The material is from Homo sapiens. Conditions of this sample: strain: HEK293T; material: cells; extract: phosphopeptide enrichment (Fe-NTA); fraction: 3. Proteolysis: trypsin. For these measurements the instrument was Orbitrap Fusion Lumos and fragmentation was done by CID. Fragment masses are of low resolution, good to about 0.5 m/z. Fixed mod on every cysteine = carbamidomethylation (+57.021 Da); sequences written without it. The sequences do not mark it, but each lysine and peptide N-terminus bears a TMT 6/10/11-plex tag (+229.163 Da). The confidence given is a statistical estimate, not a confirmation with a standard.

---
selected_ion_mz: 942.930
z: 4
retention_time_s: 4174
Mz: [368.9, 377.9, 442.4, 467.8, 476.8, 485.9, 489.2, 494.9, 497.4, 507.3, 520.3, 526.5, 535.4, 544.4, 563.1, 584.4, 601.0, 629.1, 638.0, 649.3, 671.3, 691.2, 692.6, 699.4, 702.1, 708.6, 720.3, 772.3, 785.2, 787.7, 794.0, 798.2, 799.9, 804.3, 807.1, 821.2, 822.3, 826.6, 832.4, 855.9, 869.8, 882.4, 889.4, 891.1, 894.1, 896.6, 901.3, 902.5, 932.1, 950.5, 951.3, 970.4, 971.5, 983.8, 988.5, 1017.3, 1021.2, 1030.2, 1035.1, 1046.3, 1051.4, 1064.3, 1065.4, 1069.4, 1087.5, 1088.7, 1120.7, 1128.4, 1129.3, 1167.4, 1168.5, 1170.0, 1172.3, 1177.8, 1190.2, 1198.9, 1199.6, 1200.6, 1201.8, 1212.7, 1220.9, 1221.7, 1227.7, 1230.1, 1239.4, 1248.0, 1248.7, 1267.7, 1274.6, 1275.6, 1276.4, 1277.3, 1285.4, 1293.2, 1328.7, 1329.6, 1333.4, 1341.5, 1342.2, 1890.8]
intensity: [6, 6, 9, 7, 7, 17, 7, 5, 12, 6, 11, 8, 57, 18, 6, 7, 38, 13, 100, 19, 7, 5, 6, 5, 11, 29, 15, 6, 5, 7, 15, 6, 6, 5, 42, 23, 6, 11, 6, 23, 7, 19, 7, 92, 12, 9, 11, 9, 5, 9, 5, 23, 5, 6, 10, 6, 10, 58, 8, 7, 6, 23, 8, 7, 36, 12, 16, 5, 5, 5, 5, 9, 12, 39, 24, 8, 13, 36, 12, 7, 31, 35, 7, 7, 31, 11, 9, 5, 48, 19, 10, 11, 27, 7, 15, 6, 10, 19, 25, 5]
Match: APVSSTESVIQSNT(+79.97)PT(+79.97)PPPSQPLNETAEEESR
P(correct): 40%
Could also be: APVSSTESVIQS(+79.97)NTPT(+79.97)PPPSQPLNETAEEESR (25%); APVSSTESVIQSNT(+79.97)PTPPPS(+79.97)QPLNETAEEESR (15%); APVSSTESVIQS(+79.97)NTPTPPPS(+79.97)QPLNETAEEESR (10%)
Protein's organism: Homo sapiens
Neutral mass: 3767.691 Da
Ion assignments for the first candidate: 520.3 (y4), 649.3 (y5), 720.3 (y6), 821.2 (y7), 950.5 (y8), 1064.3 (y9), 1274.6 (y11), 638.0 (y11²⁺), 702.1 (y12²⁺), 794.0 (y14²⁺), 891.1 (y16²⁺), 1030.2 (y18²⁺), 1120.7 (y19²⁺), 1177.8 (y20²⁺), 1220.9 (y21²⁺), 1285.4 (y22²⁺), 1341.5 (y23²⁺), 497.4 (b3), 584.4 (b4), 671.3 (b5), 772.3 (b6), 901.3 (b7), 988.5 (b8), 1087.5 (b9), 544.4 (b9²⁺), 1200.6 (b10), 601.0 (b10²⁺), 1328.7 (b11), 708.6 (b12²⁺), 804.3 (y7-NH3), 1128.4 (y20-H3PO4²⁺), 1168.5 (y20-H2O²⁺), 1172.3 (y21-H3PO4²⁺), 970.4 (b8-H2O), 1890.8 (b16-H3PO4), 1199.6 (b21-H3PO4²⁺), 1239.4 (b21-H2O²⁺), 855.9 (b14²⁺ or b15-H3PO4²⁺), 1248.0 (b21²⁺ or b22-H3PO4²⁺), 822.3 (y7+i), 951.3 (y8+i), 971.5 (b8-H2O+i), 1065.4 (y9+i), 1088.7 (b9+i), 1201.8 (b10+i), 1275.6 (y11+i), 1329.6 (b11+i)